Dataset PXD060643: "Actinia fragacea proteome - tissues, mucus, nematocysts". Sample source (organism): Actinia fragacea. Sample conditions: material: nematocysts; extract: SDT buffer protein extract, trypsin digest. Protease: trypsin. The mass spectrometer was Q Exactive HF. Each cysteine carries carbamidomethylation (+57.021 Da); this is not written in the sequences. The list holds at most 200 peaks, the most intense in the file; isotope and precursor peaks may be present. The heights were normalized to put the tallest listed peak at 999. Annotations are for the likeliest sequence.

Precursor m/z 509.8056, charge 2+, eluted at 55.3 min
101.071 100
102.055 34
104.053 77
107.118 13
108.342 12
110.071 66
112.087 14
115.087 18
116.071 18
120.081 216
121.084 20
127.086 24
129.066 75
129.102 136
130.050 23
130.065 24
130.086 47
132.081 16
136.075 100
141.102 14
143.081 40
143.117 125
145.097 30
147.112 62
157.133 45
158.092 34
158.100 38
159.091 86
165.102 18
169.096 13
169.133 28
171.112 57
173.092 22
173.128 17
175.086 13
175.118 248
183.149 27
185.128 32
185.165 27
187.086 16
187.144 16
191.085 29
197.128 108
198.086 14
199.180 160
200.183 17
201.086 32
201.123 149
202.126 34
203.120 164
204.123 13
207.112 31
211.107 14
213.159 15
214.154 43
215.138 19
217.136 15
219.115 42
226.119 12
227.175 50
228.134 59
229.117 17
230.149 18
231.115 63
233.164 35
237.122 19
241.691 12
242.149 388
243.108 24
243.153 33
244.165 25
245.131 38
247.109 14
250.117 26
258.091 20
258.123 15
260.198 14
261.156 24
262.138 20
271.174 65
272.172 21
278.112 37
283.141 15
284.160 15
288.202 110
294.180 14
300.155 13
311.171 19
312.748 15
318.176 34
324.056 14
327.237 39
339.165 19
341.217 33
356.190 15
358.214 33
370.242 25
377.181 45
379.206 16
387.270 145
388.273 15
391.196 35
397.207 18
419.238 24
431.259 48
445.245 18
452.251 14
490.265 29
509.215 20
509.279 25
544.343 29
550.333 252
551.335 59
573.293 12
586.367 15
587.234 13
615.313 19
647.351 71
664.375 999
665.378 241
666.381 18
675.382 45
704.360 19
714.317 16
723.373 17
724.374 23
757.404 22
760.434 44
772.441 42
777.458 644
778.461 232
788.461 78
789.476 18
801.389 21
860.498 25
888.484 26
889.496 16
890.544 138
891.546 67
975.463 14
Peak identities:
- y1 +R, 175.118
- y2 +I, 288.202
- y3 +V, 387.270
- y4 +Y, 550.333
- y5 +N, 664.375
- y6 +L, 777.458
- y7 +L, 890.544
- b2 +GA, 129.066
- b3 +L, 242.149
- y1-NH3, 158.092
- y2-NH3, 271.174
- y3-NH3, 370.242
- y5-NH3, 647.351
- y6-NH3, 760.434
- b5-NH3, 452.251
- b6-NH3, 615.313
- a2, 101.071
- a3, 214.154
- int(AL-CO), 157.133
- int(AL), 185.128
- int(VI-CO), 185.165
- int(LL-CO), 199.180
- int(VI), 213.159
- int(LL), 227.175
- int(LN), 228.134
- int(NY-CO), 250.117
- int(NY), 278.112
- int(LLN), 341.217
- int(NYV), 377.181
- int(LNY), 391.196
- int(LNYV), 490.265
- imm R-NH3, 112.087
- imm Y, 136.075
- int(LL-CO) isotope, 200.183
- b3 isotope, 243.153
- y3 isotope, 388.273
- y4 isotope, 551.335
- y5 isotope, 665.378
- y5 2nd isotope, 666.381
- y6 isotope, 778.461
- y7 isotope, 891.546
Peptide call: GALLNYVIR (prob. 0.99)
Modifications: none
From protein: Engulfment and cell motility protein 1-like (LOC116297419, A0A6P8I177)
Location: 258-266
Measured neutral mass: 1017.597 Da